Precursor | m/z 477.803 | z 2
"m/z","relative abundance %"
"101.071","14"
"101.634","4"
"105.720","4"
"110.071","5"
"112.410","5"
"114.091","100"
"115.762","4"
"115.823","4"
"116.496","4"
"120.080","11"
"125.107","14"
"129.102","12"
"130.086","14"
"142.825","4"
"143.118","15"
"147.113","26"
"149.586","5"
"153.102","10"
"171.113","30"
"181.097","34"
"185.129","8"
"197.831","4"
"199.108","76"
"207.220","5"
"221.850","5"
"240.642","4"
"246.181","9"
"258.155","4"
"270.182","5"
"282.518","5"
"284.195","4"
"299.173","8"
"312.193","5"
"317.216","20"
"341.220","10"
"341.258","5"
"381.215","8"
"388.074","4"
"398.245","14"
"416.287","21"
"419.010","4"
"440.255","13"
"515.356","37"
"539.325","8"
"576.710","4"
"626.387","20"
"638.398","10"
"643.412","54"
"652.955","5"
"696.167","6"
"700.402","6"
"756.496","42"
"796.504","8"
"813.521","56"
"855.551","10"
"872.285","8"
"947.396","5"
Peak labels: 101.071 -> imm(Q), 114.091 -> a1, 129.102 -> y1-H2O, 130.086 -> y1-NH3, 147.113 -> y1, 171.113 -> a2, 181.097 -> b2-H2O, 199.108 -> b2, 246.181 -> y2, 270.182 -> internal VVA, 284.195 -> a3, 299.173 -> internal GLQ, 312.193 -> b3, 317.216 -> y3, 341.220 -> internal LQV, 416.287 -> y4, 440.255 -> b4, 515.356 -> y5, 539.325 -> b5, 626.387 -> y6-NH3, 638.398 -> b6, 643.412 -> y6, 756.496 -> y7, 796.504 -> y8-NH3, 813.521 -> y8
Proposed peptide: (ac)-VGLQVVAVK
Confidence: 99%
Calculated monoisotopic mass: 953.5910 Da; Matched intensity: 76%; Precursor neutral mass: 953.591 Da; Stretches of unproven order: none

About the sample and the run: This one is from Homo sapiens. The digesting enzyme was trypsin. How were the ions fragmented? By HCD.